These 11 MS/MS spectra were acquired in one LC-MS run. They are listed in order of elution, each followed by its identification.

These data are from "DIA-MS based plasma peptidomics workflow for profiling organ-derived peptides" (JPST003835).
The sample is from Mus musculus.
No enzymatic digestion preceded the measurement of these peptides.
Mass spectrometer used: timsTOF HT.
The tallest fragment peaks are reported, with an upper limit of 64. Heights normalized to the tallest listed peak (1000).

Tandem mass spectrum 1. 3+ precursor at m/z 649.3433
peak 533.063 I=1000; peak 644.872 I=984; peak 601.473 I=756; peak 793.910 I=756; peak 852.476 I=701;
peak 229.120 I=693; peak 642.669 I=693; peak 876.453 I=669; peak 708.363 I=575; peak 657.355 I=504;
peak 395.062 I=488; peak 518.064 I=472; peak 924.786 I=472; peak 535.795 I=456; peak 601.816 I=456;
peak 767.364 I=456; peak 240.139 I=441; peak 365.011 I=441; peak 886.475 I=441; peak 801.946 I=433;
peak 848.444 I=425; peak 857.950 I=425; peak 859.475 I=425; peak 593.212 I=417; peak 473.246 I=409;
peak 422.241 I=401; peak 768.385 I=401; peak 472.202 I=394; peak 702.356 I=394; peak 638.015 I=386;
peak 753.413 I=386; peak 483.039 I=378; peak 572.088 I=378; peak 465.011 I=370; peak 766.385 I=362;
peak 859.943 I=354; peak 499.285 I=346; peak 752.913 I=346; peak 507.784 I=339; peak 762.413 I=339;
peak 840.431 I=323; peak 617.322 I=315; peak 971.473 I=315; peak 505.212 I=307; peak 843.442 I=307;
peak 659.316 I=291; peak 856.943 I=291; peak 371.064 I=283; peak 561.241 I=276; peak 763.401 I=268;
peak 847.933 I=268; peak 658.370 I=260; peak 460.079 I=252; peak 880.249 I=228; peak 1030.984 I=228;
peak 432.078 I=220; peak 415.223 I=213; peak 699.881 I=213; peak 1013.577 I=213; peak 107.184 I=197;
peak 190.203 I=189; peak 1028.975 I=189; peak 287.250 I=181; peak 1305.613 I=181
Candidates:
1) VEDVQSKVKGNTEGLQKS (0.90)
What each peak is:
762.413  y7
876.453  y8 +N
644.872  y12++
801.946  y15++ +VQS
859.475  y16++ +D
229.120  b2 +VE
1013.577  b9
535.795  b10++ +G
856.943  b16++
768.385  b7-H2O
847.933  b16-H2O++
848.444  b16-NH3++

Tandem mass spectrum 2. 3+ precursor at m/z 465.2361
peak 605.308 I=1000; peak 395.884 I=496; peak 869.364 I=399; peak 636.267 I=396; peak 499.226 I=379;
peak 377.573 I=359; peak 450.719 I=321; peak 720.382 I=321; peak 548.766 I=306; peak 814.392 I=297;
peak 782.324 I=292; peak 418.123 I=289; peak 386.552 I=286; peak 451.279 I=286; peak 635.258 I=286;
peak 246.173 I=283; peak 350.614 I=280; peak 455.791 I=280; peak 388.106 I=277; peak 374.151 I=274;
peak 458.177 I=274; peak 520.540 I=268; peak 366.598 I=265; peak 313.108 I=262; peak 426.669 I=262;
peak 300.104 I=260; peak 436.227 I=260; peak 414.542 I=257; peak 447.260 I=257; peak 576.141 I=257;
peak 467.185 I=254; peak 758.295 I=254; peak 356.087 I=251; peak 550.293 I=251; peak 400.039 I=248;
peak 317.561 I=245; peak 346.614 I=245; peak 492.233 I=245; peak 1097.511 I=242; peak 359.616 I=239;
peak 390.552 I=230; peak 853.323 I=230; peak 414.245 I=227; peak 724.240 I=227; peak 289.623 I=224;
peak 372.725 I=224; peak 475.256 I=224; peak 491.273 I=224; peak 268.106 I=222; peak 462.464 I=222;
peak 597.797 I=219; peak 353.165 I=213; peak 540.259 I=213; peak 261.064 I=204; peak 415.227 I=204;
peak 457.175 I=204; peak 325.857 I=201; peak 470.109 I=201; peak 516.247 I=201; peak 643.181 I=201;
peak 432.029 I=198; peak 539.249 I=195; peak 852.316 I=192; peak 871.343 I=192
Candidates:
1) SPIVKSFNRNEC (0.99)
What each peak is:
635.258  y5
782.324  y6 +F
869.364  y7 +S
499.226  y8++ +K
548.766  y9++ +V
605.308  y10++ +I
436.227  y11+++ +P
426.669  y7-NH3++
540.259  y9-NH3++

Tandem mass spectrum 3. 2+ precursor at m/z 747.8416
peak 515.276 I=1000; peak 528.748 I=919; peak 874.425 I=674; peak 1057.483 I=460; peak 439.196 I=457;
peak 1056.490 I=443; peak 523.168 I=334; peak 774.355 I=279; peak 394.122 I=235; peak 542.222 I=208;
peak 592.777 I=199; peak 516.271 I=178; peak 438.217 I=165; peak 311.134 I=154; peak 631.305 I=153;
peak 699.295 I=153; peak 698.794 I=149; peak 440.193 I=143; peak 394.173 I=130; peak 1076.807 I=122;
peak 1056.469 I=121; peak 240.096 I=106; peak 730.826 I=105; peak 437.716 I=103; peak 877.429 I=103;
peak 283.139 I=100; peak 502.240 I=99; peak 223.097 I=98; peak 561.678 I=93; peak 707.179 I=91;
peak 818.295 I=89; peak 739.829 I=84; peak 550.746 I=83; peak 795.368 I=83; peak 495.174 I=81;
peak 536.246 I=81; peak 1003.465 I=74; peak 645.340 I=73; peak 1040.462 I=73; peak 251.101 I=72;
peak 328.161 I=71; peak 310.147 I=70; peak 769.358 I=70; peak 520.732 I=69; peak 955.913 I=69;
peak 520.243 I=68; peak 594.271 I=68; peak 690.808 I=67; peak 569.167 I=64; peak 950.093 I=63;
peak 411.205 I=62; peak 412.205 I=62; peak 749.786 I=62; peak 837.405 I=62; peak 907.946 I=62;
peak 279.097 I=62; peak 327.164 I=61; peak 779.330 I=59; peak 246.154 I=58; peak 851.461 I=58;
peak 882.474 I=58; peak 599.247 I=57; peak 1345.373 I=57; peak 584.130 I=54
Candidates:
1) (pyro)-QQAQPGQGSDPGRW (0.90)
What each peak is:
515.276  y4
774.355  y7 +GSD
1056.490  y10 +PGQ
528.748  y10++
592.777  y11++ +Q
240.096  b2 +(pyro)-QQ
311.134  b3 +A
439.196  b4 +Q
536.246  b5 +P
520.243  y10-NH3++
283.139  a3
328.161  internal QAQ
542.222  internal PGQGSD

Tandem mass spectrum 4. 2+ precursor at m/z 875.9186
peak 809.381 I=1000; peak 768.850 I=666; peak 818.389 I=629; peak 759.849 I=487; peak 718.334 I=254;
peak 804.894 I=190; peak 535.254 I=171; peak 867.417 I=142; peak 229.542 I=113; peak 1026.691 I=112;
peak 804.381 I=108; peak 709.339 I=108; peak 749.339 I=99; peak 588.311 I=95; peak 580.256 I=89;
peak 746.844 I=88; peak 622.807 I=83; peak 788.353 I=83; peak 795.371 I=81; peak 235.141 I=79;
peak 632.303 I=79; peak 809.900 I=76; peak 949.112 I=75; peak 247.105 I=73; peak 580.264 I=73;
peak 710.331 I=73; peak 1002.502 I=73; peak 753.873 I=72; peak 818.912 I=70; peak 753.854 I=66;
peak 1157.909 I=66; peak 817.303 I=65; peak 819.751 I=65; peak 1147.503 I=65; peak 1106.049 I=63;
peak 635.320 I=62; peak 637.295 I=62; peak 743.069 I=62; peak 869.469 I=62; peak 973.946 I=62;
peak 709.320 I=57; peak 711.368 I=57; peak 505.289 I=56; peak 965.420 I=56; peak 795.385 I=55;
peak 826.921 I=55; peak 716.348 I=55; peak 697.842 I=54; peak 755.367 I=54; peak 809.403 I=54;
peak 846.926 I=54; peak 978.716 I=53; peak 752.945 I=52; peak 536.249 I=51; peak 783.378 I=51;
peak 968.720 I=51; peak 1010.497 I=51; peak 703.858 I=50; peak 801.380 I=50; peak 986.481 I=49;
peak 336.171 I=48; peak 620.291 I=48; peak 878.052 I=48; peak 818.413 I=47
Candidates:
1) (ac)-SGGKYVDSEGHLYTVP (0.90)
What each peak is:
1002.502  y9
535.254  b5
749.339  b7 +VD
965.420  b9 +SE
580.256  b11++ +GH
718.334  b13++ +LY
768.850  b14++ +T
818.389  b15++ +V
709.320  b13-H2O++
759.849  b14-H2O++
809.381  b15-H2O++
867.417  p-NH3++

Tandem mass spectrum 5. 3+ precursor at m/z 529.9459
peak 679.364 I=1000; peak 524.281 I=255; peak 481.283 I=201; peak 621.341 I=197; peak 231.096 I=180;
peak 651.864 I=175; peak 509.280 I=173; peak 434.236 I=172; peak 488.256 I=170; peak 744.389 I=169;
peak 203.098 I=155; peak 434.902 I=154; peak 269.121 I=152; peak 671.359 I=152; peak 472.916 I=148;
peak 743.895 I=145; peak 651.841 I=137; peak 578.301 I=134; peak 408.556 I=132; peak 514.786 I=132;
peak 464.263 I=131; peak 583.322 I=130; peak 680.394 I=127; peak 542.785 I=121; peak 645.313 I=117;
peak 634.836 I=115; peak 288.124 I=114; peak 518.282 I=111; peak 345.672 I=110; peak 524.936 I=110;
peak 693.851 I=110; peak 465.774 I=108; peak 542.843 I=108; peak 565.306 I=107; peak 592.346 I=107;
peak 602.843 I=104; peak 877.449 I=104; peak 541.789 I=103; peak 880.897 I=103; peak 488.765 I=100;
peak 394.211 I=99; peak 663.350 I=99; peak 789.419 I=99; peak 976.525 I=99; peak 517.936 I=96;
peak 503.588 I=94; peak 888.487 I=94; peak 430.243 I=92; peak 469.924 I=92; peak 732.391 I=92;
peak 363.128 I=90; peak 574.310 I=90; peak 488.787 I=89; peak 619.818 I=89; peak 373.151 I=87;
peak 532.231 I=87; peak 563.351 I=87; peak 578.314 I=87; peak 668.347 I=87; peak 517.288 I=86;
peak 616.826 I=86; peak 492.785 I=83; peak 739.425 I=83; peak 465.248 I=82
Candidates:
1) TEGPNLVTRCKDALA (0.90)
What each peak is:
877.449  y8
976.525  y9 +V
488.765  y9++
434.236  y12+++ +PNL
679.364  y13++ +G
743.895  y14++ +E
231.096  b2 +TE
288.124  b3 +G

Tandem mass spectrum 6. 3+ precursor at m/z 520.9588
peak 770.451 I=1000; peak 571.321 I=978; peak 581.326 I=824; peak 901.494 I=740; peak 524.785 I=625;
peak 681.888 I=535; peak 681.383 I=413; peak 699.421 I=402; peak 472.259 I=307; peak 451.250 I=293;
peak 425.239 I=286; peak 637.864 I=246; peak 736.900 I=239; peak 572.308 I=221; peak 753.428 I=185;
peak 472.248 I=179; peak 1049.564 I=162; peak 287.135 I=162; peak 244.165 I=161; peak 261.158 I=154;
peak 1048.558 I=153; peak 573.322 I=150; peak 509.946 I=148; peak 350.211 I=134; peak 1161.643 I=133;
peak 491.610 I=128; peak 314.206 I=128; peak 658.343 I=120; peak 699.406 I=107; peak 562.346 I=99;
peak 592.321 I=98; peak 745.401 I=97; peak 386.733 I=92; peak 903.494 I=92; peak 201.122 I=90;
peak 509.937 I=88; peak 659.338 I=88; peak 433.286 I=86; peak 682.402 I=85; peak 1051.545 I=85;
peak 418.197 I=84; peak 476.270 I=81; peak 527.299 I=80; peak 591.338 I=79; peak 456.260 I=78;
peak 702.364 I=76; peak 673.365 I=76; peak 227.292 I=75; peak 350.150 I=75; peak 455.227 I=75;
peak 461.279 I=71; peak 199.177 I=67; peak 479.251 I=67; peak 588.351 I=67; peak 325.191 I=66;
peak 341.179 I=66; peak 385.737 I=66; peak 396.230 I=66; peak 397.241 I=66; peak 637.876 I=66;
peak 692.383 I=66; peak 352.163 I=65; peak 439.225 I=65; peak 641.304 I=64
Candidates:
1) AQSILFMAKVNNPK (0.99)
What each peak is:
244.165  y2 +PK
472.248  y4 +NN
571.321  y5 +V
699.421  y6 +K
350.211  y6++
770.451  y7 +A
901.494  y8 +M
451.250  y8++
1048.558  y9 +F
524.785  y9++
1161.643  y10 +L
581.326  y10++
637.864  y11++ +I
681.383  y12++ +S
287.135  b3 +AQS
341.179  y3-NH3
455.227  y4-NH3
753.428  y7-NH3
736.900  y13-NH3++
201.122  internal SI
261.158  internal LF
314.206  internal SIL
350.150  internal FMA
456.260  internal KVNN
681.888  y12++ isotope
1049.564  y9 isotope

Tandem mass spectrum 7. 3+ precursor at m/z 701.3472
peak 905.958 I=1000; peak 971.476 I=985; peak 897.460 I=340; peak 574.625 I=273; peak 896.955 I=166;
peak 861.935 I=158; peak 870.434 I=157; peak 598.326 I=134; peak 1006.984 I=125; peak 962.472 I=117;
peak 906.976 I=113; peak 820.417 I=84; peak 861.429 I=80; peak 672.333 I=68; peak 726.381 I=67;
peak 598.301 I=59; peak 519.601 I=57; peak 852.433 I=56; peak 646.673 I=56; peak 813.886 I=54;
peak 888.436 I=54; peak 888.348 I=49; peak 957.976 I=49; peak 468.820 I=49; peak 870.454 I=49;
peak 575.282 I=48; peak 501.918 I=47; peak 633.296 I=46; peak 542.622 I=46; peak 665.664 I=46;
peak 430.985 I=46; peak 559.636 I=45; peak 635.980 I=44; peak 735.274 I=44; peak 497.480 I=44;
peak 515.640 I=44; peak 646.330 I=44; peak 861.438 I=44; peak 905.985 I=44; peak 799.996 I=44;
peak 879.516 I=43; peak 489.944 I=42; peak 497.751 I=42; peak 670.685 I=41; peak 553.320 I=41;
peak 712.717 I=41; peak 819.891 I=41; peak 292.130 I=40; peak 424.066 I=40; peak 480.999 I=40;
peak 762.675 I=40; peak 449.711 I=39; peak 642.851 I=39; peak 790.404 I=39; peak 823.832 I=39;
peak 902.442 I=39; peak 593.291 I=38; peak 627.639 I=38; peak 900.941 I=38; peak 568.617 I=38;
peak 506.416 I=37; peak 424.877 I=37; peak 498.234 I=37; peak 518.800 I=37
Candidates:
1) NVERVPFDAATLHTSTAMAA (0.90)
What each peak is:
292.130  y3 +MAA
902.442  y9
598.326  b5
870.434  b16++
905.958  b17++ +A
971.476  b18++ +M
1006.984  b19++ +A
861.438  b16-H2O++
861.935  b16-NH3++
896.955  b17-H2O++
897.460  b17-NH3++
962.472  b18-H2O++

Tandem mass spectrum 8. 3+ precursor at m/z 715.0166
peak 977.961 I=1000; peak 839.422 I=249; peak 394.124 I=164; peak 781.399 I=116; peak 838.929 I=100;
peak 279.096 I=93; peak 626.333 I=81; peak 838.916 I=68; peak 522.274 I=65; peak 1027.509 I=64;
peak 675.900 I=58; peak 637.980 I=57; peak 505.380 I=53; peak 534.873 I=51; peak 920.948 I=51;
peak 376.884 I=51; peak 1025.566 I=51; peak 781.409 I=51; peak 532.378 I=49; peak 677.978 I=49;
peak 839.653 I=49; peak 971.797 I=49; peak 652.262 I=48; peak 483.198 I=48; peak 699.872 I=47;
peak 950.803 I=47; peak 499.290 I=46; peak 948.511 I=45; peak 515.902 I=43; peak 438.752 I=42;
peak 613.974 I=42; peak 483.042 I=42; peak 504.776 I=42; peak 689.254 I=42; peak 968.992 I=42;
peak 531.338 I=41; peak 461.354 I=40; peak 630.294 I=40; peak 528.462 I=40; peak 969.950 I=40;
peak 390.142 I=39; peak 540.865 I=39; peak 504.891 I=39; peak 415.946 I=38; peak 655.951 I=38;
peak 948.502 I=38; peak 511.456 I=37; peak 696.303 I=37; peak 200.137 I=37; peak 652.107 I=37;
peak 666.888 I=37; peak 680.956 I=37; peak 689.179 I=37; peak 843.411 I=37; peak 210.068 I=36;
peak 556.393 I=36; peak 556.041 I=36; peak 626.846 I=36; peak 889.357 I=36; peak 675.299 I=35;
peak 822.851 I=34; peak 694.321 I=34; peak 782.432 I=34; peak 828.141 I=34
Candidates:
1) NINGKKAEGIPEFYDYDVA (0.90)
What each peak is:
1025.566  b10
626.333  b12++ +PE
699.872  b13++ +F
781.409  b14++ +Y
838.916  b15++ +D
977.961  b17++ +YD
1027.509  b18++ +V
504.776  b10-NH3++
200.137  a2
394.124  internal DYD
652.262  internal PEFYD

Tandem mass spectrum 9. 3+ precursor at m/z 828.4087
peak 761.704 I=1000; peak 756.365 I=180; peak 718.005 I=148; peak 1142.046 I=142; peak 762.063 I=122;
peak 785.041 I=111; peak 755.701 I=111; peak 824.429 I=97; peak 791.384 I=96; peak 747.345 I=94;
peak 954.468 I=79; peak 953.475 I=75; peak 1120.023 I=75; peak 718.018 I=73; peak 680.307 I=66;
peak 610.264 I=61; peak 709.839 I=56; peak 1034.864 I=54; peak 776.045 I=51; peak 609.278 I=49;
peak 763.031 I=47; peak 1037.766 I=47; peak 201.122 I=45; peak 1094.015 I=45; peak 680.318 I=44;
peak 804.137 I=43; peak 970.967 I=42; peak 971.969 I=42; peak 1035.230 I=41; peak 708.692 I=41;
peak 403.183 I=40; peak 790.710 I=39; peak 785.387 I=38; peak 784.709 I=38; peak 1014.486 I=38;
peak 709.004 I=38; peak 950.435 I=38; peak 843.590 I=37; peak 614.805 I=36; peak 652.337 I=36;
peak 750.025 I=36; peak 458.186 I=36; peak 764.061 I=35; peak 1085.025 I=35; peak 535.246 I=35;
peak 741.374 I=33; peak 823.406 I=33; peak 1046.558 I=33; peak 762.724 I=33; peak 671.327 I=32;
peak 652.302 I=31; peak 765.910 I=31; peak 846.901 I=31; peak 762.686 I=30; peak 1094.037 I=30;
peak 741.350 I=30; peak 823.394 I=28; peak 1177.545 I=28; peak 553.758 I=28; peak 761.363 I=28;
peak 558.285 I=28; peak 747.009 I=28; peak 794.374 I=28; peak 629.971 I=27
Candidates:
1) LSPGTSDTKDLMGNIEQNEHAII (0.90)
What each peak is:
824.429  y7
953.475  y8 +E
741.374  y13++
970.967  y17++
1014.486  y18++ +S
1142.046  y21++ +PGT
761.704  y21+++
790.710  y22+++ +S
201.122  b2 +LS
558.285  b11++
652.302  b13++ +MG
1120.023  b21++
1085.025  y20-NH3++
741.350  b8-H2O
614.805  b12-H2O++

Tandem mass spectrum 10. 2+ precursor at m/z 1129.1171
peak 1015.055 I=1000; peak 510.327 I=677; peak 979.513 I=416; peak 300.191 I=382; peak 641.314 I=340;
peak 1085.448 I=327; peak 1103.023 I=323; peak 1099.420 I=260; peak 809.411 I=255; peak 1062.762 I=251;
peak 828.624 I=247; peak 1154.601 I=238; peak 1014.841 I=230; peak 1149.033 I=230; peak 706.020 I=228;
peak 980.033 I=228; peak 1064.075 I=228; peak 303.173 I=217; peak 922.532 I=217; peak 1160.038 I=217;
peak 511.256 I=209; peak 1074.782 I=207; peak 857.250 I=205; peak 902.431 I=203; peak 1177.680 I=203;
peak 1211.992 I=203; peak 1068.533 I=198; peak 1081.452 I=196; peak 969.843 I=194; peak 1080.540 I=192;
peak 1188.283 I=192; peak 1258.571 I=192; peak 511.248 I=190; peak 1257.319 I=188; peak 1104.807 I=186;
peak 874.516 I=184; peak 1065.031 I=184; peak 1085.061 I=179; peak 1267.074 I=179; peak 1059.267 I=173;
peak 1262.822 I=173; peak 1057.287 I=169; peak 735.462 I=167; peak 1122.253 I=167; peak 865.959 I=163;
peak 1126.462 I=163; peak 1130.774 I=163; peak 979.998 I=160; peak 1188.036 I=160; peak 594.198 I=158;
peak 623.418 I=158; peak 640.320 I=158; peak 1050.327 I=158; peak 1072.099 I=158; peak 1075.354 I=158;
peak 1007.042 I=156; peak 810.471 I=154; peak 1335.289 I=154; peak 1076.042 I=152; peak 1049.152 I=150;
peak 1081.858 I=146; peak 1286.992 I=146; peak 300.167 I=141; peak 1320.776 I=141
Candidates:
1) DLPGQQPVSEQAQQKLPLPAL (0.90)
What each peak is:
300.191  y3 +PAL
510.327  y5 +PL
623.418  y6 +L
1015.055  y19++
511.248  b5
979.513  b18++

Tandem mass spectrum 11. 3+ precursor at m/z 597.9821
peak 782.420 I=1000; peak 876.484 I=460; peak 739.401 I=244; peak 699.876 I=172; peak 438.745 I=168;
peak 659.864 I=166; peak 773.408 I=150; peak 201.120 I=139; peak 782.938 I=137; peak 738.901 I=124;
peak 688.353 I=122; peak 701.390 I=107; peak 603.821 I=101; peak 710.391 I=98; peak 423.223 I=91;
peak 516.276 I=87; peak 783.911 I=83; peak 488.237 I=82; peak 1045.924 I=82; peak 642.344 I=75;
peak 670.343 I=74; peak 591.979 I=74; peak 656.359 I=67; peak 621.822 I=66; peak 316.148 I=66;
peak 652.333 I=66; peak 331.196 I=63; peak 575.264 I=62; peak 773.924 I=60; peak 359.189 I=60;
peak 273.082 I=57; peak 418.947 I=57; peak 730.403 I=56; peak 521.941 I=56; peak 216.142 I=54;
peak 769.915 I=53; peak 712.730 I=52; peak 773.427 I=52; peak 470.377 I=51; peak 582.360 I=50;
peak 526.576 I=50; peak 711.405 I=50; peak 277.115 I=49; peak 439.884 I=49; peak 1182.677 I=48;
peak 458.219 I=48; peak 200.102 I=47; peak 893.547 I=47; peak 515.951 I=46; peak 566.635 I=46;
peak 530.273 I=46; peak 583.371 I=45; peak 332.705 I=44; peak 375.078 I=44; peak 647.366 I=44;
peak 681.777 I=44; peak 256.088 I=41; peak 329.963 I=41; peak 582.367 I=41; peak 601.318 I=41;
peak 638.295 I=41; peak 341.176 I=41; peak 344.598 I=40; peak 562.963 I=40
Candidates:
1) DLSGTLESIPDKLKEF (0.90)
What each peak is:
423.223  y3 +KEF
332.705  y5++ +KL
876.484  y7 +PD
438.745  y7++
659.864  y11++
710.391  y12++ +T
738.901  y13++ +G
782.420  y14++ +S
316.148  b3 +DLS
277.115  y2-H2O
701.390  y12-H2O++
773.408  y14-H2O++
591.979  p-H2O+++
582.360  internal PDKLK
711.405  internal PDKLKE